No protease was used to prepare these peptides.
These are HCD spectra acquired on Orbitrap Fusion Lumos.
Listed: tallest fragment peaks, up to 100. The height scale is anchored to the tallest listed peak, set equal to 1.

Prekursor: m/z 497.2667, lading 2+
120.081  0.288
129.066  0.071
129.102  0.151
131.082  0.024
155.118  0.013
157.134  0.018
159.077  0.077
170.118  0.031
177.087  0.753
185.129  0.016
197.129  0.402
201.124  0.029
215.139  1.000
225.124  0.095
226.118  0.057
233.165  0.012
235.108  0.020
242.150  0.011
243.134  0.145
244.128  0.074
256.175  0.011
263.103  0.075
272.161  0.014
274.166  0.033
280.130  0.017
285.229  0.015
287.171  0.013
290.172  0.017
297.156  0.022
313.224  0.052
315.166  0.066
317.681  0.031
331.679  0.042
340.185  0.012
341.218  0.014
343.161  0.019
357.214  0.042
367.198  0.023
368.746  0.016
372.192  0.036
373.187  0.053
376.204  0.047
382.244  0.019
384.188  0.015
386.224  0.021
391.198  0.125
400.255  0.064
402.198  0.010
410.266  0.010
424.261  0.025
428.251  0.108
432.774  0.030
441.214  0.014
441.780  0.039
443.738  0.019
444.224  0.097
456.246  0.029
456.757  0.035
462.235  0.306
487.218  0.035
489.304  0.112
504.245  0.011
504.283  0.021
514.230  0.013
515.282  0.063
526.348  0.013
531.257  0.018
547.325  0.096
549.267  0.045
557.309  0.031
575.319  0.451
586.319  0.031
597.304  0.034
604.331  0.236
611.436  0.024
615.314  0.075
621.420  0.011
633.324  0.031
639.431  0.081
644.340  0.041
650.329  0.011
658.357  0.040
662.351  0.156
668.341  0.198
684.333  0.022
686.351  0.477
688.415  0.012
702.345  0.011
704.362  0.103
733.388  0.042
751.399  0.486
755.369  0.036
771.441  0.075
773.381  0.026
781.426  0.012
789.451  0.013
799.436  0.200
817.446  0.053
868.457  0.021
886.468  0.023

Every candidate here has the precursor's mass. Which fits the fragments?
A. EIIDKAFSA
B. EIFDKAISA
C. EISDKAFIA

Answer: B (EIFDKAISA). For the b and y ions, the match counts are 5 for A, 10 for B and 3 for C.

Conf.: very high
Ions assigned:
a2: 215.14
y2: 177.09
y7: 751.40
b6-H2O: 686.35
internal FDKA: 462.24
immonium F: 120.08
y6: 604.33
b7-H2O: 799.44
b2: 243.13
internal FDK: 391.20
y5: 489.30
internal DKAI: 428.25
b6: 704.36
b2-H2O: 225.12
y2-H2O: 159.08
internal FD: 263.10
b5-H2O: 615.31
internal DK: 244.13
internal DKA: 315.17
internal KAIS: 400.26
b7: 817.45
internal KAI: 313.22
y7++: 376.20
y7-H2O: 733.39
b3-H2O: 372.19
b4-H2O: 487.22
y6-H2O: 586.32
b5: 633.32
internal IS: 201.12
b8-H2O: 886.47
y7-H2O++: 367.20
internal IFDK: 504.28
internal FD-CO: 235.11
b8-H2O++: 443.74
internal AI-CO: 157.13
y3: 290.17
internal AI: 185.13
y3-H2O: 272.16
a7: 789.45